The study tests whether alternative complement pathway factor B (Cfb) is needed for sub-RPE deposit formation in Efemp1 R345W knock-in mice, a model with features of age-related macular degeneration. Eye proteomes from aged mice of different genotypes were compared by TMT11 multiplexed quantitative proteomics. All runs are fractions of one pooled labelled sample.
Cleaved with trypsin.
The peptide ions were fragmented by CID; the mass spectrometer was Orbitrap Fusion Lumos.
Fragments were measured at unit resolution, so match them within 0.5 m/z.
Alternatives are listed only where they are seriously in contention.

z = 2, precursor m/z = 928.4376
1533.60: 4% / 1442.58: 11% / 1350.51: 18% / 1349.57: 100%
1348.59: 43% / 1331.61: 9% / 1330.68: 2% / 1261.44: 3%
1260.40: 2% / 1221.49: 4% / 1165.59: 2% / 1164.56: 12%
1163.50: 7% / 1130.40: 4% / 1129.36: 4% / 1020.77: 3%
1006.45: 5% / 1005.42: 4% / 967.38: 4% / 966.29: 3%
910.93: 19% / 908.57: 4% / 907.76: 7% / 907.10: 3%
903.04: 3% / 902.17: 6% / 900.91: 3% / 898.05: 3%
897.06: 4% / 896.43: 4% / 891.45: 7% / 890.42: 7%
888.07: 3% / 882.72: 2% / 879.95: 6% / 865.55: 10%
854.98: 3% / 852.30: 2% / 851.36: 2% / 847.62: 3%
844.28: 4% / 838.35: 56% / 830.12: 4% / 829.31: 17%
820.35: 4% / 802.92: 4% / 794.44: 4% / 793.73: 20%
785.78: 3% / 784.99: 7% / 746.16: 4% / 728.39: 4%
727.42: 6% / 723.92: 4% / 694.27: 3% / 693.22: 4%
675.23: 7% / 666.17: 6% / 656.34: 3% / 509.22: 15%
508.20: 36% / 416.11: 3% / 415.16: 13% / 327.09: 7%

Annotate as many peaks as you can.
b2 415.16
b2+i 416.11
y5 508.20
y5+i 509.22
b5 656.34
y7-H2O 675.23
y7 693.22
b6 727.42
y8 794.44
y9 851.36
b7 890.42
y10 966.29
b8 1005.42
y11 1129.36
b10 1163.50
b12-H2O 1330.68
b12-NH3 1331.61
b12 1348.59

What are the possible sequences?
(+229.16)-GQPGSAYDGTGQPSAAY [0.99]

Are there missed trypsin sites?
No missed sites.

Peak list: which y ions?
y5, y7, y8, y9, y10 and y11.